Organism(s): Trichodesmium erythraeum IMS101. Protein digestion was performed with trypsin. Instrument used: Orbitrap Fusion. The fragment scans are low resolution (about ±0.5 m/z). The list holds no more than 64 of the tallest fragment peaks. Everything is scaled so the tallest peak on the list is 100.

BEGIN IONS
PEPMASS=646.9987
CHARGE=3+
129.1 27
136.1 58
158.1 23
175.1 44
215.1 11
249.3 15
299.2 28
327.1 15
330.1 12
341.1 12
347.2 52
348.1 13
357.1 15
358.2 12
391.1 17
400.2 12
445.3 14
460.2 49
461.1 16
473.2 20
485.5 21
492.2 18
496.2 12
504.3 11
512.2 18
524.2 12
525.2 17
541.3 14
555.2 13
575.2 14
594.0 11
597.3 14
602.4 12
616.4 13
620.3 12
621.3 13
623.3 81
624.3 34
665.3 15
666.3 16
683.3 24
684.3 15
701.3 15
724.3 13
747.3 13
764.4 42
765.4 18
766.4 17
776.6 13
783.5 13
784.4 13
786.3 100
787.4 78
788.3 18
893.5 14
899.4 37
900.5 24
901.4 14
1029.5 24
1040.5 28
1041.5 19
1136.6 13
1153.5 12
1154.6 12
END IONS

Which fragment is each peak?
175.1	y1
347.2	y3
460.2	y4
623.3	y5
786.3	y6
899.4	y7
620.3	y10++
701.3	b6
1040.5	b9
1153.5	b10
330.1	y3-NH3
597.3	b5-NH3
683.3	b6-H2O
893.5	b8-H2O
136.1	Y immonium
461.1	y4 isotope
624.3	y5 isotope
900.5	y7 isotope
1041.5	b9 isotope

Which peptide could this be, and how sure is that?
EKLENSPLEIYYLGDR
Assignment confidence: confident